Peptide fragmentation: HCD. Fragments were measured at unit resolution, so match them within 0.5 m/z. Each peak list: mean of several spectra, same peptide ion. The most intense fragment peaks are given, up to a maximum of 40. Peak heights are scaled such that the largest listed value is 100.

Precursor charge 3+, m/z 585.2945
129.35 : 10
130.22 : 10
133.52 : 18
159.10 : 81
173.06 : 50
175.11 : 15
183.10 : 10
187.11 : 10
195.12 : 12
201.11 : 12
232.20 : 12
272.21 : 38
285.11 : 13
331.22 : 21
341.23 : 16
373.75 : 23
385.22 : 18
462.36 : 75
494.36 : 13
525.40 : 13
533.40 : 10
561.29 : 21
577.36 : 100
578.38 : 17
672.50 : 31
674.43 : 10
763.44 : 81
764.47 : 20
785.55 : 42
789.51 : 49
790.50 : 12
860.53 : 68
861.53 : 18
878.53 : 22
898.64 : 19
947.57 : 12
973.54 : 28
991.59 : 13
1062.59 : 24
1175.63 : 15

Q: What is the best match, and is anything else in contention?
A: EALAGHLDALWDMVGR (99%)

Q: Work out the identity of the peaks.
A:
175.11,y_1
232.20,y_2
331.22,y_3
462.36,y_4
577.36,y_5
763.44,y_6
947.57,y_8
1062.59,y_9
1175.63,y_10
201.11,b_2
385.22,b_4
878.53,b_9
991.59,b_10
183.10,b_2-H2O
561.29,b_6-H2O
674.43,b_7-H2O
789.51,b_8-H2O
860.53,b_9-H2O
973.54,b_10-H2O
173.06,a_2
159.10,immonium W
578.38,y_5 isotope
764.47,y_6 isotope
861.53,b_9-H2O isotope

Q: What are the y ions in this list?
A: y1, y2, y3, y4, y5, y6, y8, y9 and y10.

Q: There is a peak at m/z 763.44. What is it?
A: The identity of the m/z 763.44 peak is y_6: the last 6 residues (WDMVGR), charge 1+.

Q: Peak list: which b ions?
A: b2, b4, b9 and b10.